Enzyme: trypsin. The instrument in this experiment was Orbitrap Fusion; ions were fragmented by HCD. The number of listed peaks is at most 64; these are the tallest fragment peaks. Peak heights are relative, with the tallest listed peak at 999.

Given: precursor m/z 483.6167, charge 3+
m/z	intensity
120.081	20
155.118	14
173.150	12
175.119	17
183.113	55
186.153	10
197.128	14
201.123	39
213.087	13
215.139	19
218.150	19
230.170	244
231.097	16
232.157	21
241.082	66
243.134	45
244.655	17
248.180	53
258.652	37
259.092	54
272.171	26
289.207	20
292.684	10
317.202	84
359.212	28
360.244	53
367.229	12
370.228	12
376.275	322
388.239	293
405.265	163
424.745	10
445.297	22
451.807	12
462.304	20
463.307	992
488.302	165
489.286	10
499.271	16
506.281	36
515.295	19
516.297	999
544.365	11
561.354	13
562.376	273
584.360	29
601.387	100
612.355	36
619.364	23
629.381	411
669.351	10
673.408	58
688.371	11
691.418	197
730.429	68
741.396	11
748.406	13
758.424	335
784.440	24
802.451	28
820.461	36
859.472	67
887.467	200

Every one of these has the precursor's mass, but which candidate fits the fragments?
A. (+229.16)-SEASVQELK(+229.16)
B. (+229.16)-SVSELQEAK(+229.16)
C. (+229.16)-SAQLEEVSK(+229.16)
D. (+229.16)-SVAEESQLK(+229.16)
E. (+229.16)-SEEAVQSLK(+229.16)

Choose C, (+229.16)-SAQLEEVSK(+229.16).

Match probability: 0.99
Fragment ions: {"internal LE-CO": 215.139, "whole tag": 230.170, "internal EE-CO": 231.097, "y2^2+": 232.157, "internal EE-H2O": 241.082, "internal LE": 243.134, "internal EE": 259.092, "a1": 289.207, "b1": 317.202, "a2": 360.244, "b2-H2O": 370.228, "y1": 376.275, "b2": 388.239, "y2-H2O": 445.297, "y2": 463.307, "a3": 488.302, "b3-NH3": 499.271, "b3": 516.297, "y3-H2O": 544.365, "y3": 562.376, "a4": 601.387, "b4-NH3": 612.355, "b4": 629.381, "y4-H2O": 673.408, "y4": 691.418, "a5": 730.429, "b5-NH3": 741.396, "b5": 758.424, "y5-H2O": 802.451, "y5": 820.461, "a6": 859.472, "b6": 887.467}